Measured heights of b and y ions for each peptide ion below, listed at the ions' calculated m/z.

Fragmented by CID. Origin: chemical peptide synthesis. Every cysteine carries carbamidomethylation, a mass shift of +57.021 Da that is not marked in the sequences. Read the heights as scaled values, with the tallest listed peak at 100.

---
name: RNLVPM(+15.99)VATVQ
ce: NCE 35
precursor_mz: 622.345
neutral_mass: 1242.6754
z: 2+
masses: [246.145, 271.151, 347.193, 384.235, 413.734, 418.230, 449.252, 483.304, 499.776, 517.298, 549.310, 580.357, 664.333, 727.392, 761.386, 826.460, 860.455, 897.497, 973.539, 998.545, 1087.582, 1097.614]
heights: [5, 1, 4, 1, 1, 6, 2, 100, 11, 2, 22, 1, 1, 3, 86, 10, 2, 13, 1, 11, 1, 28]
assignment: ["y2+", "b2+", "y3+", "b3+", "b7++", "y4+", "b8++", "b4+", "b9++", "y5+", "b10++", "b5+", "y6+", "b6+", "y7+", "b7+", "y8+", "b8+", "y9+", "b9+", "y10+", "b10+"]

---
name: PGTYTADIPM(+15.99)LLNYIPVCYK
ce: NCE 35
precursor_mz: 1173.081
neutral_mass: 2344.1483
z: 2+
masses: [419.193, 470.207, 520.240, 569.275, 591.277, 666.328, 706.304, 715.365, 779.412, 819.388, 820.433, 877.946, 913.465, 916.441, 942.475, 963.989, 1045.521, 1056.518, 1063.476, 1096.044, 1124.555, 1176.561, 1282.686, 1289.645, 1403.688, 1429.722, 1526.775, 1566.751, 1639.859, 1679.835, 1754.886, 1776.888, 1825.923, 1875.956, 1926.970]
heights: [1, 7, 2, 1, 4, 68, 22, 1, 9, 18, 4, 1, 7, 2, 6, 1, 2, 16, 2, 1, 1, 1, 3, 6, 3, 2, 100, 6, 23, 39, 7, 1, 5, 4, 2]
assignment: ["b4+", "y3+", "b5+", "y4+", "b6+", "y5+", "b7+", "y11++", "y6+", "b8+", "y13++", "y14++", "y15++", "b9+", "y7+", "y16++", "y17++", "y8+", "b10+", "y18++", "y19++", "b11+", "y10+", "b12+", "b13+", "y11+", "y12+", "b14+", "y13+", "b15+", "y14+", "b16+", "y15+", "b17+", "y16+"]

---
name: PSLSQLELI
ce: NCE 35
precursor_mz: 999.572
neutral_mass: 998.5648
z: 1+
masses: [298.176, 374.229, 385.208, 487.313, 513.267, 615.371, 626.351, 702.403, 755.393, 815.487, 868.477, 902.519]
heights: [1, 1, 4, 1, 12, 2, 26, 4, 50, 3, 100, 1]
assignment: ["b3+", "y3+", "b4+", "y4+", "b5+", "y5+", "b6+", "y6+", "b7+", "y7+", "b8+", "y8+"]

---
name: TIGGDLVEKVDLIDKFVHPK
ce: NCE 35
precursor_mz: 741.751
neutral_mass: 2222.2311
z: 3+
masses: [215.139, 244.166, 272.160, 314.184, 329.182, 378.232, 381.224, 435.745, 444.209, 457.253, 480.293, 492.287, 548.829, 557.293, 564.301, 606.343, 620.843, 627.361, 656.361, 677.385, 734.898, 755.456, 784.446, 785.404, 798.946, 833.980, 870.483, 872.480, 890.522, 913.499, 922.014, 976.546, 983.567, 990.544, 1005.057, 1012.567, 1061.599, 1096.651, 1127.594, 1211.678, 1240.678, 1310.747, 1353.762, 1438.842, 1468.789, 1567.884]
heights: [1, 2, 1, 1, 1, 1, 1, 1, 1, 1, 2, 2, 5, 2, 2, 2, 3, 6, 3, 3, 1, 4, 5, 2, 3, 3, 4, 2, 7, 3, 3, 6, 3, 20, 100, 5, 2, 1, 3, 1, 2, 1, 1, 1, 1, 1]
assignment: ["b2+", "y2+", "b3+", "y5++", "b4+", "y6++", "y3+", "y7++", "b5+", "b9++", "y4+", "y8++", "y9++", "b6+", "b11++", "y10++", "b12++", "y5+", "b7+", "b13++", "b14++", "y6+", "y13++", "b8+", "b15++", "y14++", "y7+", "b16++", "y15++", "b9+", "b17++", "y17++", "y8+", "b18++", "y18++", "b10+", "y19++", "y9+", "b11+", "y10+", "b12+", "y11+", "b13+", "y12+", "b14+", "y13+"]

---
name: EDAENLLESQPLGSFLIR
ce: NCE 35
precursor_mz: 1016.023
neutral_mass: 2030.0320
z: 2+
masses: [288.203, 316.114, 401.287, 445.157, 548.355, 559.199, 559.322, 635.388, 672.284, 680.385, 692.409, 736.927, 785.368, 793.949, 805.493, 858.470, 893.989, 902.546, 914.410, 1001.442, 1030.604, 1117.636, 1129.501, 1226.554, 1246.679, 1339.638, 1359.763, 1396.659, 1472.847, 1483.691, 1586.890, 1630.760, 1715.933, 1743.844, 1856.928, 1901.997]
heights: [1, 1, 3, 1, 7, 1, 1, 7, 5, 1, 19, 1, 10, 1, 2, 1, 2, 100, 12, 5, 16, 37, 25, 1, 37, 5, 19, 2, 4, 2, 2, 2, 1, 2, 3, 1]
assignment: ["y2+", "b3+", "y3+", "b4+", "y4+", "b5+", "y10++", "y5+", "b6+", "y12++", "y6+", "y13++", "b7+", "y14++", "y7+", "y15++", "y16++", "y8+", "b8+", "b9+", "y9+", "y10+", "b10+", "b11+", "y11+", "b12+", "y12+", "b13+", "y13+", "b14+", "y14+", "b15+", "y15+", "b16+", "b17+", "y17+"]

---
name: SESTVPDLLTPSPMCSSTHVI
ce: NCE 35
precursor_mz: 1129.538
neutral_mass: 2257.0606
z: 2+
masses: [368.229, 405.162, 469.277, 504.230, 556.309, 601.283, 608.278, 643.341, 658.802, 715.344, 716.310, 771.886, 803.372, 829.394, 829.400, 877.926, 927.460, 934.412, 942.478, 977.984, 1014.456, 1021.500, 1031.465, 1043.526, 1063.990, 1118.497, 1140.578, 1215.550, 1227.610, 1316.597, 1324.663, 1429.681, 1455.704, 1542.766, 1615.734, 1657.792, 1702.766, 1754.845, 1789.798, 1853.914, 1890.846, 1954.961]
heights: [1, 1, 2, 6, 1, 1, 1, 1, 1, 1, 1, 1, 4, 2, 2, 83, 9, 1, 8, 3, 2, 10, 13, 13, 10, 2, 1, 100, 4, 82, 1, 18, 1, 8, 1, 2, 1, 89, 1, 1, 1, 1]
assignment: ["y3+", "b4+", "y4+", "b5+", "y5+", "b6+", "y11++", "y6+", "y12++", "y13++", "b7+", "y14++", "y7+", "b8+", "y15++", "y16++", "y17++", "y8+", "b9+", "y18++", "b19++", "y19++", "y9+", "b10+", "b20++", "y10+", "b11+", "y11+", "b12+", "y12+", "b13+", "y13+", "b14+", "y14+", "b15+", "y15+", "b16+", "y16+", "b17+", "y17+", "b18+", "y18+"]

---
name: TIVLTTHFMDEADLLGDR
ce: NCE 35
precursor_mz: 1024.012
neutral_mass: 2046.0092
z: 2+
masses: [314.207, 347.167, 427.292, 460.251, 502.238, 528.339, 567.758, 573.336, 580.294, 629.387, 641.293, 680.334, 688.362, 709.822, 759.400, 760.346, 766.446, 794.390, 810.870, 867.412, 879.443, 888.442, 913.514, 916.946, 1003.469, 1044.555, 1134.510, 1159.582, 1281.578, 1288.624, 1359.661, 1418.637, 1474.688, 1519.685, 1587.772, 1620.732, 1700.856, 1733.816, 1757.878, 1872.905]
heights: [7, 7, 6, 10, 4, 6, 5, 63, 2, 13, 3, 1, 22, 16, 30, 19, 20, 9, 15, 39, 14, 83, 35, 20, 70, 17, 67, 52, 100, 14, 11, 65, 37, 44, 6, 28, 14, 4, 1, 11]
assignment: ["b3+", "y3+", "b4+", "y4+", "y9++", "b5+", "y10++", "y5+", "b10++", "b6+", "y11++", "b12++", "y6+", "y12++", "y7+", "y13++", "b7+", "b14++", "y14++", "y15++", "b16++", "y8+", "b8+", "y16++", "y9+", "b9+", "y10+", "b10+", "y11+", "b11+", "b12+", "y12+", "b13+", "y13+", "b14+", "y14+", "b15+", "y15+", "b16+", "b17+"]

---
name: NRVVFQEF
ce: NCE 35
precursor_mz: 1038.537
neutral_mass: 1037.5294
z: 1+
masses: [295.129, 370.220, 423.187, 469.288, 570.256, 616.357, 669.324, 744.415, 768.393, 873.458, 924.494]
heights: [1, 3, 2, 8, 4, 11, 2, 23, 3, 100, 5]
assignment: ["y2+", "b3+", "y3+", "b4+", "y4+", "b5+", "y5+", "b6+", "y6+", "b7+", "y7+"]

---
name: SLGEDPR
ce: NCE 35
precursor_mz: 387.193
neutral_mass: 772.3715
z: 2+
masses: [175.119, 201.123, 258.145, 272.172, 287.135, 343.677, 502.214, 516.241, 573.263, 599.267, 686.347]
heights: [13, 38, 5, 83, 2, 20, 62, 7, 100, 3, 2]
assignment: ["y1+", "b2+", "b3+", "y2+", "y5++", "y6++", "b5+", "y4+", "y5+", "b6+", "y6+"]

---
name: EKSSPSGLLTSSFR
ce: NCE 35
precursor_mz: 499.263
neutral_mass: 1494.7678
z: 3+
masses: [173.092, 175.119, 248.629, 258.145, 265.134, 299.153, 322.187, 337.161, 345.177, 355.695, 393.703, 409.219, 412.237, 432.209, 440.748, 450.245, 484.264, 496.251, 500.769, 529.262, 544.285, 576.306, 587.801, 597.299, 616.294, 619.822, 661.335, 673.315, 683.870, 710.383, 786.399, 823.467, 880.489, 899.483, 1087.563]
heights: [1, 4, 1, 2, 1, 12, 9, 1, 1, 13, 21, 21, 3, 6, 1, 100, 3, 4, 1, 6, 23, 1, 13, 82, 2, 2, 6, 2, 1, 19, 13, 1, 1, 5, 1]
assignment: ["b3++", "y1+", "y4++", "b2+", "b5++", "y5++", "y2+", "b7++", "b3+", "y6++", "b8++", "y3+", "y7++", "b4+", "y8++", "b9++", "y9++", "y4+", "b10++", "b5+", "b11++", "y11++", "b12++", "y5+", "b6+", "y12++", "b13++", "b7+", "y13++", "y6+", "b8+", "y7+", "y8+", "b9+", "b11+"]

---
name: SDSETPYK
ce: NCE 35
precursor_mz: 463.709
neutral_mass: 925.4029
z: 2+
masses: [147.113, 203.066, 290.098, 310.176, 319.163, 362.679, 407.229, 419.141, 420.193, 508.277, 520.189, 617.241, 637.319, 724.351, 780.305, 839.378]
heights: [4, 38, 4, 2, 1, 3, 22, 5, 2, 24, 6, 1, 11, 100, 5, 3]
assignment: ["y1+", "b2+", "b3+", "y2+", "y5++", "y6++", "y3+", "b4+", "y7++", "y4+", "b5+", "b6+", "y5+", "y6+", "b7+", "y7+"]

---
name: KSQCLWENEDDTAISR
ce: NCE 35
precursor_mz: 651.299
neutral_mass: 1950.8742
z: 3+
masses: [216.134, 252.615, 262.151, 274.164, 309.157, 331.677, 344.193, 375.235, 389.190, 402.197, 446.272, 453.712, 466.718, 504.223, 510.733, 523.740, 547.320, 575.255, 588.261, 617.308, 645.775, 662.347, 668.294, 703.288, 724.836, 753.812, 777.374, 789.330, 803.387, 804.852, 845.872, 868.881, 889.388, 906.416, 912.397, 932.429, 1020.459, 1046.472, 1149.502, 1175.515, 1290.542, 1335.581, 1405.569, 1448.665]
heights: [2, 1, 25, 1, 1, 2, 5, 52, 2, 11, 50, 5, 12, 6, 35, 11, 37, 23, 100, 56, 6, 44, 33, 29, 8, 43, 98, 44, 60, 31, 43, 2, 12, 18, 3, 42, 24, 7, 9, 3, 1, 1, 1, 1]
assignment: ["b2+", "b4++", "y2+", "y5++", "b5++", "y6++", "b3+", "y3+", "y7++", "b6++", "y4+", "y8++", "b7++", "b4+", "y9++", "b8++", "y5+", "y10++", "b9++", "b5+", "b10++", "y6+", "y11++", "b11++", "y12++", "b12++", "y7+", "b13++", "b6+", "y13++", "b14++", "y14++", "b15++", "y8+", "y15++", "b7+", "y9+", "b8+", "y10+", "b9+", "b10+", "y11+", "b11+", "y12+"]